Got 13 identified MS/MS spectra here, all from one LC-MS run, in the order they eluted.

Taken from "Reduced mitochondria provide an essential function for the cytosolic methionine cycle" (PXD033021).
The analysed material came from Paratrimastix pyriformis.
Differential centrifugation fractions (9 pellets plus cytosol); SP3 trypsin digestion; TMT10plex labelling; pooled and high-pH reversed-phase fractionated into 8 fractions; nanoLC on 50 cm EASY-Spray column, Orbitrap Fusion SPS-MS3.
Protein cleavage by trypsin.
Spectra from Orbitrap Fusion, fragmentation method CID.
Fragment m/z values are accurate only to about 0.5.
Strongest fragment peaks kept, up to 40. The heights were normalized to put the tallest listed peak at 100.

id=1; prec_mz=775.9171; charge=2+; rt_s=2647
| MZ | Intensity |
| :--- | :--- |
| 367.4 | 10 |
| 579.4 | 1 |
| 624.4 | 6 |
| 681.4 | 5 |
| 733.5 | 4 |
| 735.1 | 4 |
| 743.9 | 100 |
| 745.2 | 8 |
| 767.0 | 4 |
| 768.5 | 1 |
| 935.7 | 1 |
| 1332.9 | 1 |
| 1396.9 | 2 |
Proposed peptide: [Acetyl]-M[Oxidation]NPSQSDK[TMT6plex]K[TMT6plex]
Confidence: 0.90
Also possible: nothing close
Mass error: +1.3 ppm; Protein's organism: Paratrimastix pyriformis
Peak assignments:
- 624.4: y7(2+)
- 681.4: y8(2+)
- 733.5: y2
- 767.0: precursor-H2O(2+)

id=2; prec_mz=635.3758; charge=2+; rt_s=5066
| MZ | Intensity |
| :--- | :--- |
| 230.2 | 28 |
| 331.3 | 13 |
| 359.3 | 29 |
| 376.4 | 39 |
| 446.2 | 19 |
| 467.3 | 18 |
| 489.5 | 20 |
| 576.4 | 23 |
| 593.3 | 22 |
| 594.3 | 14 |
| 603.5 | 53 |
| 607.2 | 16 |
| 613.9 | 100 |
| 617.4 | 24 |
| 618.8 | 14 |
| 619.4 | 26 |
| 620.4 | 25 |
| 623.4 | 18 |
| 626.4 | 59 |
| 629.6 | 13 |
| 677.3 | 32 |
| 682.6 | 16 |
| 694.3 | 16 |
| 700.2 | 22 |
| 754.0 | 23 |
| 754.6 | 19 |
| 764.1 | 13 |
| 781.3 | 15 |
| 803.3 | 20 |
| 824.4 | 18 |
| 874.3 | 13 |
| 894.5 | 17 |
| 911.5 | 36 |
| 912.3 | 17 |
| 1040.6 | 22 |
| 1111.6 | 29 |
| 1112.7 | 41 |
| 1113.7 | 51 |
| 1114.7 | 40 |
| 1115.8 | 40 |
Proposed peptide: [TMT6plex]-ESFTSLK[TMT6plex]
Confidence: 0.99
Also possible: nothing close
Mass error: -0.9 ppm; Protein's organism: Paratrimastix pyriformis
Peak assignments:
- 331.3: a1
- 359.3: b1
- 376.4: y1
- 446.2: b2
- 489.5: y2
- 576.4: y3
- 593.3: b3
- 626.4: precursor-H2O(2+)
- 677.3: y4
- 694.3: b4
- 781.3: b5
- 824.4: y5
- 894.5: b6
- 911.5: y6
- 912.3: y6 iso1

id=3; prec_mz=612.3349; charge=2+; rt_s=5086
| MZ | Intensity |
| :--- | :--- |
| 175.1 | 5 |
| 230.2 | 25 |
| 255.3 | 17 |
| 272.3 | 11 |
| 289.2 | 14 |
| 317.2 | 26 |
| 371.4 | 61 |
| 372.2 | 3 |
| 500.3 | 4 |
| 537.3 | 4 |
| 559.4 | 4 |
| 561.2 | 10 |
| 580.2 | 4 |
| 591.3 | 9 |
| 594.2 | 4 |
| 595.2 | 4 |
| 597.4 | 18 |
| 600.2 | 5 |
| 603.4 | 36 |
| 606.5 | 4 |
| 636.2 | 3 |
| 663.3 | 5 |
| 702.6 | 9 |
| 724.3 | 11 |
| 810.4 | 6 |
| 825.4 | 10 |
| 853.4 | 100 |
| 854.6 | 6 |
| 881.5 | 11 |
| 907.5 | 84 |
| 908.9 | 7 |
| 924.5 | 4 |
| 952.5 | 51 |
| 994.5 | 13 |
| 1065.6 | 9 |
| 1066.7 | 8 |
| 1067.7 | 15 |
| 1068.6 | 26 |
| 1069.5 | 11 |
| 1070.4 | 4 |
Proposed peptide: [TMT6plex]-SPFYEVPR
Confidence: 0.99
Also possible: nothing close
Mass error: +0.3 ppm; Protein's organism: Paratrimastix pyriformis
Peak assignments:
- 175.1: y1
- 272.3: y2
- 289.2: a1
- 317.2: b1
- 371.4: y3
- 372.2: y3 iso1
- 500.3: y4
- 561.2: b3
- 603.4: precursor-H2O(2+)
- 663.3: y5
- 724.3: b4
- 810.4: y6
- 853.4: b5
- 854.6: b5 iso1
- 907.5: y7
- 924.5: a6
- 952.5: b6

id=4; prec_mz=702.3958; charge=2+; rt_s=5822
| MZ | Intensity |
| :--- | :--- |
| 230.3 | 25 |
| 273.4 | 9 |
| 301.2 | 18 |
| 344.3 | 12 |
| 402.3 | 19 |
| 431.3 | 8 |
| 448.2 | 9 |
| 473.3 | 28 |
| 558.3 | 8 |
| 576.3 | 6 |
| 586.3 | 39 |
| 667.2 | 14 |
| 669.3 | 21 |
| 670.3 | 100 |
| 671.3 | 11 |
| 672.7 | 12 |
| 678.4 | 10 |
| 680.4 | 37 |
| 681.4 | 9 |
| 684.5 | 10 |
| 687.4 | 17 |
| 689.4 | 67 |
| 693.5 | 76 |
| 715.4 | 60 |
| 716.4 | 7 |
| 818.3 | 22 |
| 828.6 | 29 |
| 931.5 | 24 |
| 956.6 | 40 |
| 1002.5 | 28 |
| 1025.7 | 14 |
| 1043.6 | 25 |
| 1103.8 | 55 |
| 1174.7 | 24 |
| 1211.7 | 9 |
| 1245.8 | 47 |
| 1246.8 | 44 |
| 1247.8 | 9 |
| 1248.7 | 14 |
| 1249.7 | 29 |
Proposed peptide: [TMT6plex]-ATAIELQSWR
Confidence: 0.99
Also possible: nothing close
Mass error: -0.1 ppm
Peak assignments:
- 301.2: b1
- 344.3: y2-NH3
- 402.3: b2
- 431.3: y3-NH3
- 448.2: y3
- 473.3: b3
- 576.3: y4
- 586.3: b4
- 687.4: a5
- 689.4: y5
- 693.5: precursor-H2O(2+)
- 715.4: b5
- 716.4: b5 iso1
- 818.3: y6
- 828.6: b6
- 931.5: y7
- 956.6: b7
- 1002.5: y8
- 1043.6: b8
- 1103.8: y9
- 1211.7: b9-H2O

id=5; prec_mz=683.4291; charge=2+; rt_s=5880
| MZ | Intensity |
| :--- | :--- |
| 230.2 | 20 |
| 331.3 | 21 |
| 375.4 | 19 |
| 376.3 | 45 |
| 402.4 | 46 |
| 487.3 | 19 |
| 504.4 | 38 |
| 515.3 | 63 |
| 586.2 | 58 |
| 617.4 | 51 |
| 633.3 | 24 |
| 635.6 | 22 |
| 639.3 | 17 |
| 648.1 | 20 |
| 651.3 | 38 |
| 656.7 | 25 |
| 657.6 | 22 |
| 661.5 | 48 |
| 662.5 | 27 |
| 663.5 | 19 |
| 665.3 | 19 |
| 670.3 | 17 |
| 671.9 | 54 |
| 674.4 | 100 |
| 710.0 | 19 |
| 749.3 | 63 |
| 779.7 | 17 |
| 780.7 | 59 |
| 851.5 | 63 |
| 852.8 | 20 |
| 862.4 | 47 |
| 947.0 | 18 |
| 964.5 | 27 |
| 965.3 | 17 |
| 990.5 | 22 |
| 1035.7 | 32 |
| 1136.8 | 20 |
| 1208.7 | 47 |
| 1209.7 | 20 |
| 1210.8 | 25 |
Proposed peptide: [TMT6plex]-TALAYLQK[TMT6plex]
Confidence: 0.99
Also possible: nothing close
Mass error: +0.2 ppm; Protein's organism: Paratrimastix pyriformis
Peak assignments:
- 331.3: b1
- 376.3: y1
- 402.4: b2
- 487.3: a3 or y2-NH3
- 504.4: y2
- 515.3: b3
- 586.2: b4
- 617.4: y3
- 674.4: precursor-H2O(2+)
- 749.3: b5
- 780.7: y4
- 851.5: y5
- 862.4: b6
- 964.5: y6
- 990.5: b7
- 1035.7: y7

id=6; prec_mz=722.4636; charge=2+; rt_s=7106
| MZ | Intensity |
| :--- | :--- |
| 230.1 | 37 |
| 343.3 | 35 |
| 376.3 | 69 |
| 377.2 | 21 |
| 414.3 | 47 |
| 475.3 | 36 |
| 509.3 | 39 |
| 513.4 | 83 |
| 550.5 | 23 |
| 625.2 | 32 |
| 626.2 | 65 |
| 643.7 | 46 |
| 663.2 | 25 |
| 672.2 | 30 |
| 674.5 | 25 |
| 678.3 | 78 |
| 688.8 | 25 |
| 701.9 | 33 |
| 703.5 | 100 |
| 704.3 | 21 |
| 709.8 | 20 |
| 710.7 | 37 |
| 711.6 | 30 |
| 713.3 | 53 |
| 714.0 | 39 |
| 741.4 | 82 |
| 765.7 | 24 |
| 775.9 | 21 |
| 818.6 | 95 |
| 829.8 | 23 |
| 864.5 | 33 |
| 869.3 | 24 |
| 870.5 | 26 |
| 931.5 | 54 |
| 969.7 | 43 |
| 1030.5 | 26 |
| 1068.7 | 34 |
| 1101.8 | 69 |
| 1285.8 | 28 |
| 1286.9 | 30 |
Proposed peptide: [TMT6plex]-IAVIDEVVK[TMT6plex]
Confidence: 0.99
Also possible: nothing close
Mass error: +0.9 ppm; Protein's organism: Paratrimastix pyriformis
Peak assignments:
- 343.3: b1
- 376.3: y1
- 377.2: y1 iso1
- 414.3: b2
- 475.3: y2
- 513.4: b3
- 703.5: y4
- 704.3: y4 iso1
- 713.3: precursor-H2O(2+)
- 741.4: b5
- 818.6: y5
- 870.5: b6
- 931.5: y6
- 969.7: b7
- 1030.5: y7
- 1068.7: b8
- 1101.8: y8

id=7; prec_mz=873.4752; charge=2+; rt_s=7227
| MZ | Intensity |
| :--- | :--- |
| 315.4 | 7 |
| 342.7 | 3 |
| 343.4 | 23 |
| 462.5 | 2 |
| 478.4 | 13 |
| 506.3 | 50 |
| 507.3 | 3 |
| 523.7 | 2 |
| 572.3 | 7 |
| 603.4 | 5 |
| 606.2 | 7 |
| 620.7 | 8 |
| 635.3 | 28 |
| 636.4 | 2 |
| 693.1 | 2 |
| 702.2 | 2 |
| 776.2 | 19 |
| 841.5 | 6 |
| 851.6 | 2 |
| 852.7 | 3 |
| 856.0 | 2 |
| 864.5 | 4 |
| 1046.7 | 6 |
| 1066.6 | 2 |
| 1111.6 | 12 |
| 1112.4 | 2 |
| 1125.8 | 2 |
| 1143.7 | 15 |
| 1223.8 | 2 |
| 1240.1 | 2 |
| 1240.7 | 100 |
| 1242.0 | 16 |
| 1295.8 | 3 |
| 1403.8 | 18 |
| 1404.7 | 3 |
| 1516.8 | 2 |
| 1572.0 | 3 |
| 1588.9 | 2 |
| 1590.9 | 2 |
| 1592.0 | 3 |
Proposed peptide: [TMT6plex]-LYPPPQADAIFER
Confidence: 0.99
Also possible: nothing close
Mass error: +0.4 ppm; Protein's organism: Paratrimastix pyriformis
Peak assignments:
- 315.4: a1
- 343.4: b1
- 478.4: a2
- 506.3: b2
- 507.3: b2 iso1
- 572.3: y10(2+)
- 603.4: b3
- 620.7: y11(2+)
- 635.3: y5
- 636.4: y5 iso1
- 864.5: precursor-H2O(2+)
- 1046.7: y9
- 1111.6: b8
- 1112.4: b8 iso1
- 1125.8: y10-H2O
- 1143.7: y10
- 1223.8: y11-NH3
- 1240.7: y11
- 1295.8: b10
- 1403.8: y12
- 1404.7: y12 iso1
- 1572.0: b12

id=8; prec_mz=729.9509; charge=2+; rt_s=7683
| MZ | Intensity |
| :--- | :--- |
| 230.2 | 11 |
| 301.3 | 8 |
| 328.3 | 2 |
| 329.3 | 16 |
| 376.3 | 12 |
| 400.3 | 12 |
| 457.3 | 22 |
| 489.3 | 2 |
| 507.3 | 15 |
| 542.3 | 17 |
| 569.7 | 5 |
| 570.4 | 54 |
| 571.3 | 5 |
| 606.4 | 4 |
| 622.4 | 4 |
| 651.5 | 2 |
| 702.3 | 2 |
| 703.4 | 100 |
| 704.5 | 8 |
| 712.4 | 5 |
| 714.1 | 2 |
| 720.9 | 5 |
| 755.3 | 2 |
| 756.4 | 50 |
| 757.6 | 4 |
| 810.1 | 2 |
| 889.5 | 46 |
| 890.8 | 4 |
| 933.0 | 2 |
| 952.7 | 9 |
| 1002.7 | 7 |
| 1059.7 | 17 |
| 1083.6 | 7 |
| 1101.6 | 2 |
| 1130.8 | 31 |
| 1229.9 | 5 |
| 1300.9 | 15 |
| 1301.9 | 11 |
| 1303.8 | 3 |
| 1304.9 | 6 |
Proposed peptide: [TMT6plex]-VAGLWPVMK[TMT6plex]
Confidence: 0.99
Also possible: nothing close
Mass error: +2.6 ppm; Protein's organism: Paratrimastix pyriformis
Peak assignments:
- 301.3: a1
- 329.3: b1
- 376.3: y1
- 400.3: b2
- 457.3: b3
- 489.3: y2-H2O
- 507.3: y2
- 570.4: b4
- 571.3: b4 iso1
- 606.4: y3
- 703.4: y4
- 704.5: y4 iso1
- 720.9: precursor-H2O(2+)
- 756.4: b5
- 757.6: b5 iso1
- 889.5: y5
- 952.7: b7
- 1002.7: y6
- 1059.7: y7
- 1083.6: b8
- 1130.8: y8

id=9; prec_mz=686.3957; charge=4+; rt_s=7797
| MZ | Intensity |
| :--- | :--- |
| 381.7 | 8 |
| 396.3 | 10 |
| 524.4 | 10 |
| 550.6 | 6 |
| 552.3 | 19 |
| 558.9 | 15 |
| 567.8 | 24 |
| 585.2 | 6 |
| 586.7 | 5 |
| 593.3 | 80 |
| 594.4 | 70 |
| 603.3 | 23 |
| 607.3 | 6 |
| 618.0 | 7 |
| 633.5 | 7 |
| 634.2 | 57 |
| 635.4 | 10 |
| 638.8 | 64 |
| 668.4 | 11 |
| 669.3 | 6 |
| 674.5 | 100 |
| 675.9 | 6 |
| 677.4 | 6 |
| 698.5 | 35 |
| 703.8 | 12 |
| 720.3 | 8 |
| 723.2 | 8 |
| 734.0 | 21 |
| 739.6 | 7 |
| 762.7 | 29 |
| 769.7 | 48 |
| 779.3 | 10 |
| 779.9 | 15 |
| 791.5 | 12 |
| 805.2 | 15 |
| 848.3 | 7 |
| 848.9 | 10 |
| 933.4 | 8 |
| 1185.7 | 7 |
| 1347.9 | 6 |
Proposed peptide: [TMT6plex]-YLTLAQQSAAAPLPPK[TMT6plex]PIQNY
Confidence: 0.99
Also possible: nothing close
Mass error: +0.6 ppm; Protein's organism: Paratrimastix pyriformis
Peak assignments:
- 396.3: b5(2+)
- 524.4: b7(2+)
- 567.8: b8(2+)
- 593.3: y8(2+)
- 603.3: b9(2+)
- 607.3: b3
- 634.2: y5
- 635.4: y5 iso1
- 638.8: b10(2+)
- 674.5: b11(2+)
- 698.5: y10(2+)
- 720.3: b4
- 723.2: b12(2+)
- 734.0: y11(2+)
- 769.7: y12(2+)
- 779.9: b13(2+)
- 791.5: b5
- 805.2: y13(2+)
- 848.9: y14(2+)
- 1185.7: y8
- 1347.9: b11

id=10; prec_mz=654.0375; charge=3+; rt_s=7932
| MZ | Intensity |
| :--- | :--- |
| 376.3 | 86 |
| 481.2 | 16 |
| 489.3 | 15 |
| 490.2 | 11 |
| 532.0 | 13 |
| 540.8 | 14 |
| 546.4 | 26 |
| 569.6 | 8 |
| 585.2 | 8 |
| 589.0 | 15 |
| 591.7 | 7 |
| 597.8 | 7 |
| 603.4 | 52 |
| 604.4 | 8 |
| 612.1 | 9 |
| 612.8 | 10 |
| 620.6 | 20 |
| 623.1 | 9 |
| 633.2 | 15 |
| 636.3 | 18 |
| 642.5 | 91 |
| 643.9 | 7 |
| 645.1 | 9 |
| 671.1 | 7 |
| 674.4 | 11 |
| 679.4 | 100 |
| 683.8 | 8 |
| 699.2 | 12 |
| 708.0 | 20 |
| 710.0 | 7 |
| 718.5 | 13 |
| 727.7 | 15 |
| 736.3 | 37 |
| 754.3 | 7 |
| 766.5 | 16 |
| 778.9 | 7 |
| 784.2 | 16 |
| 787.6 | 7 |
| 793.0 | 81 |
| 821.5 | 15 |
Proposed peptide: [TMT6plex]-MLTVFSATNYGGIK[TMT6plex]
Confidence: 0.99
Also possible: nothing close
Mass error: +0.1 ppm
Peak assignments:
- 376.3: y1
- 489.3: y2
- 540.8: b8(2+)
- 546.4: y3
- 589.0: b9-H2O(2+)
- 597.8: b9(2+)
- 603.4: y4
- 604.4: y4 iso1
- 643.9: y10(2+)
- 674.4: b4
- 679.4: b10(2+)
- 708.0: b11(2+)
- 736.3: b12(2+)
- 766.5: y5
- 793.0: b13(2+)
- 821.5: b5

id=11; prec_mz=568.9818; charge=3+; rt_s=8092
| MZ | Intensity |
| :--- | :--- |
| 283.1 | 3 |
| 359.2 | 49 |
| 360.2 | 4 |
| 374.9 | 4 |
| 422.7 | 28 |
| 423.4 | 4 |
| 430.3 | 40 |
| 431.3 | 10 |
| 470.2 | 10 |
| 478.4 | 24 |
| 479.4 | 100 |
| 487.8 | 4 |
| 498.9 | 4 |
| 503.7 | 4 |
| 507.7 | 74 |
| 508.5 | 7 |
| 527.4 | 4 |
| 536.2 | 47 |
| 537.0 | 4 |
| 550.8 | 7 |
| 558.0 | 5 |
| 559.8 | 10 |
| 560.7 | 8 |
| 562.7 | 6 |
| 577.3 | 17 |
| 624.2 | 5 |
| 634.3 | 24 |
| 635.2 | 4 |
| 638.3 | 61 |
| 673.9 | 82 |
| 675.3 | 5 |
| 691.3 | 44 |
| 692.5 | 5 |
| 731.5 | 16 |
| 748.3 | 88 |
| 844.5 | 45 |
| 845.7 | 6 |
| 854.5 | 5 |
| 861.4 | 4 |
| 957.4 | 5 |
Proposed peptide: [TMT6plex]-AMLGELIGGGFAPSR
Confidence: 0.99
Also possible: nothing close
Mass error: +0.2 ppm; Protein's organism: Paratrimastix pyriformis
Peak assignments:
- 359.2: y3
- 360.2: y3 iso1
- 374.9: y8(2+)
- 430.3: y4
- 470.2: b7-H2O(2+)
- 479.4: b7(2+)
- 487.8: y10(2+)
- 498.9: b8-H2O(2+)
- 507.7: b8(2+)
- 536.2: b9(2+)
- 577.3: y5
- 634.3: y6
- 635.2: y6 iso1
- 638.3: b11(2+)
- 673.9: b12(2+)
- 691.3: y7
- 692.5: y7 iso1
- 731.5: b5
- 748.3: y8
- 844.5: b6
- 845.7: b6 iso1
- 861.4: y9

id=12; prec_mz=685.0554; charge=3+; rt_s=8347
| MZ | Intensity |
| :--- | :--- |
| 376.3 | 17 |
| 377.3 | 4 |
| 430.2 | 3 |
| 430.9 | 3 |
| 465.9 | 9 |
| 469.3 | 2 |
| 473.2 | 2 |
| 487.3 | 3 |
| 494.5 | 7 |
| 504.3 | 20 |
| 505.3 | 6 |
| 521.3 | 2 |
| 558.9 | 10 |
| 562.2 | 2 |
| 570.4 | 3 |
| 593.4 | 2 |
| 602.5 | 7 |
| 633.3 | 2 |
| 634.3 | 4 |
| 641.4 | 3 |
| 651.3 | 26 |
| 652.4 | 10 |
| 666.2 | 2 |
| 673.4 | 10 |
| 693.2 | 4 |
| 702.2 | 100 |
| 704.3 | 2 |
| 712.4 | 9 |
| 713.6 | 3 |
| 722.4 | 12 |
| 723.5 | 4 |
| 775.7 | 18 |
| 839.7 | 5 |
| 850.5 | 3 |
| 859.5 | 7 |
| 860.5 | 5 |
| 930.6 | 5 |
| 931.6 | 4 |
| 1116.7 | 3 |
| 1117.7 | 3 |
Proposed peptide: [TMT6plex]-NLLAAFAGESQAFQK[TMT6plex]
Confidence: 0.99
Also possible: nothing close
Mass error: +1.7 ppm; Protein's organism: Paratrimastix pyriformis
Peak assignments:
- 376.3: y1
- 377.3: y1 iso1
- 465.9: b7(2+)
- 469.3: y6(2+)
- 487.3: y2-NH3
- 494.5: b8(2+)
- 504.3: y2
- 505.3: y2 iso1
- 558.9: b9(2+)
- 570.4: b3
- 593.4: b10-H2O(2+)
- 602.5: b10(2+)
- 641.4: b4
- 651.3: y3
- 652.4: y3 iso1
- 702.2: b12(2+)
- 712.4: b5
- 713.6: b5 iso1
- 722.4: y4
- 723.5: y4 iso1
- 775.7: b13(2+)
- 850.5: y5
- 859.5: b6
- 930.6: b7
- 931.6: b7 iso1
- 1116.7: b9
- 1117.7: b9 iso1

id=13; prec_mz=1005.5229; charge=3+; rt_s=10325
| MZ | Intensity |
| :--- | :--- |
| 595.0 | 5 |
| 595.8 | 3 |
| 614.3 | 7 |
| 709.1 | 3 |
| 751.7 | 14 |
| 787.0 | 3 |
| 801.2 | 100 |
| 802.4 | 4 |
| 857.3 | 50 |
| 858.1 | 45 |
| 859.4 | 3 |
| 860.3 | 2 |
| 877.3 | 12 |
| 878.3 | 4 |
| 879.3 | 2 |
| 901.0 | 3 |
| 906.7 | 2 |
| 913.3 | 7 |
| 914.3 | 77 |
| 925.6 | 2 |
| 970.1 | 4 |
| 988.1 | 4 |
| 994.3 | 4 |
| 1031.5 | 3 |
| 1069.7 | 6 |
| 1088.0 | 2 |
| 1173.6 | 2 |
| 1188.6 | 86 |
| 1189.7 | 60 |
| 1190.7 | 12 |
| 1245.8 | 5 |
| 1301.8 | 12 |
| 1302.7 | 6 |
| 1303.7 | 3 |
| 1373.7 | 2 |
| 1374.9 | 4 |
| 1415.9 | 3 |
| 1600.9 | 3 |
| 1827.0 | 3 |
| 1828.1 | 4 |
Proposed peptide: [TMT6plex]-SQFFYETLQQVLLPDVPASASGMTR
Confidence: 0.90
Also possible: nothing close
Mass error: +1.5 ppm; Protein's organism: Paratrimastix pyriformis
Peak assignments:
- 595.0: y12(2+)
- 751.7: b10(2+)
- 801.2: b11(2+)
- 857.3: b12(2+)
- 859.4: y9-H2O
- 877.3: y9
- 878.3: y9 iso1
- 914.3: b13(2+)
- 1031.5: b6
- 1069.7: b16(2+)
- 1188.6: y12
- 1189.7: y12 iso1
- 1245.8: b8
- 1301.8: y13
- 1302.7: y13 iso1
- 1373.7: b9
- 1600.9: b11
- 1827.0: b13